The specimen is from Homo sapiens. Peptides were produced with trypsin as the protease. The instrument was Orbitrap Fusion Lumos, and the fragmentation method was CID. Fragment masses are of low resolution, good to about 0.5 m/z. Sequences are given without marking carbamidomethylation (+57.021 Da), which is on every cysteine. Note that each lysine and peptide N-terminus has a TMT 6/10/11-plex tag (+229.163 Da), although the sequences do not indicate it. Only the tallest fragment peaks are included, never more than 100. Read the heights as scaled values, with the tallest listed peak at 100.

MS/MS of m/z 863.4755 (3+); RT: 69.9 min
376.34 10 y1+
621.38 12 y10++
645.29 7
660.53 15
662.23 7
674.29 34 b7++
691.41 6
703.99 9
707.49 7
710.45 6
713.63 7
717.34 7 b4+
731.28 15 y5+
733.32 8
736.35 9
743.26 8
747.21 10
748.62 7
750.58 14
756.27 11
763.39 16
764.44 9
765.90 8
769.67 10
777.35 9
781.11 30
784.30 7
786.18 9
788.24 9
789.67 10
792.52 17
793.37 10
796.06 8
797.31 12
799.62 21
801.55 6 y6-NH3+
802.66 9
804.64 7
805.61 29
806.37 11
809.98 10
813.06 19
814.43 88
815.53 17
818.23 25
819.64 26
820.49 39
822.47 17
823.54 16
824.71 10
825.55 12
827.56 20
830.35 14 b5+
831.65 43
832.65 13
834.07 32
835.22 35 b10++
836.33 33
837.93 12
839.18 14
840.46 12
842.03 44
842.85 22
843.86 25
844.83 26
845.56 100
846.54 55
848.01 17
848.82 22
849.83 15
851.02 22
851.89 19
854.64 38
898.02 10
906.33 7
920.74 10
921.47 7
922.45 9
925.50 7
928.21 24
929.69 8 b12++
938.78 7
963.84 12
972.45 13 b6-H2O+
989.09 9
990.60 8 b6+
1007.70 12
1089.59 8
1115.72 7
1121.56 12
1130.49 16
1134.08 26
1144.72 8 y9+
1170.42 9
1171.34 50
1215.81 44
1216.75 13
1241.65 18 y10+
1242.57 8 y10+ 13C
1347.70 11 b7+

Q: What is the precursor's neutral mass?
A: Multiplying (m/z − 1.00728) by 3 gives a neutral mass of 2587.405 Da.

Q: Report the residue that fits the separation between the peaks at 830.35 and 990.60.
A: A gap of 160.25 fits cysteine (C) with carbamidomethylation, residue mass 160.03.

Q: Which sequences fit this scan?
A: {"VQMELCKPPQTSPNSGK": "99%"}

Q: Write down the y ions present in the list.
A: y1, y5, y9 and y10.

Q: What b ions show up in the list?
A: b4, b5, b6, b7, b10 and b12.

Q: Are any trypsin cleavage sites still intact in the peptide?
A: No.

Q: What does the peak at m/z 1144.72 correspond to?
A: m/z 1144.72, ion y9+, the last 9 residues (PQTSPNSGK), charge 1+.